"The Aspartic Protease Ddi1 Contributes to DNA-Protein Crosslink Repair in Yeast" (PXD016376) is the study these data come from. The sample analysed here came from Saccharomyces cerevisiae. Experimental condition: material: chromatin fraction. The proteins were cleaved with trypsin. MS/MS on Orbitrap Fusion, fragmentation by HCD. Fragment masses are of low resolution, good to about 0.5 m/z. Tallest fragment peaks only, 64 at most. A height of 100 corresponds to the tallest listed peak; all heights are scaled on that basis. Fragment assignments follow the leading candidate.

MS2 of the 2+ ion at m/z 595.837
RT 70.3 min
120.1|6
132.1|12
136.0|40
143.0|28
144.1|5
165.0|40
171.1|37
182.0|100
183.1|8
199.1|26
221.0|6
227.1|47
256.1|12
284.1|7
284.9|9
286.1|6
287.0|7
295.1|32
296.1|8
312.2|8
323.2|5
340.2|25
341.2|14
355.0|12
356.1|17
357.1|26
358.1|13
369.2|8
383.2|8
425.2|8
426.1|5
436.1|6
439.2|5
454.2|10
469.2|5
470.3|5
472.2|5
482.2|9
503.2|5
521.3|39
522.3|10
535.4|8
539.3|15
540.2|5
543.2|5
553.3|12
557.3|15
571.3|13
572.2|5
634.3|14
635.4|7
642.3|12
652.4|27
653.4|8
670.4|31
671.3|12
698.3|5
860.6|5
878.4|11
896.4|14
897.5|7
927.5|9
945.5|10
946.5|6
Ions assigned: [(136.0, "imm(Y)"), (165.0, "y1-NH3"), (171.1, "a2"), (182.0, "y1"), (199.1, "b2"), (256.1, "b3"), (295.1, "y2"), (369.2, "b4"), (503.2, "y4-H2O"), (521.3, "y4"), (522.3, "y4 M+1"), (539.3, "b6-H2O"), (540.2, "b6-H2O M+1"), (557.3, "b6"), (634.3, "y5"), (635.4, "y5 M+1"), (642.3, "a7"), (652.4, "b7-H2O"), (653.4, "b7-H2O M+1"), (670.4, "b7"), (671.3, "b7 M+1"), (878.4, "b9-H2O"), (896.4, "b9"), (897.5, "b9 M+1")]
Best candidate: VVGLSTLPEIY
Est. probability: 99%
PTMs: none; Monoisotopic mass: 1189.6594 Da; Share of listed intensity explained: 56%; Backbone bonds with an ion: 7 of 10; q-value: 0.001; Protein: Alcohol dehydrogenase 1 (ADH1, P00330); Taxon: Saccharomyces cerevisiae; Precursor neutral mass: 1189.659 Da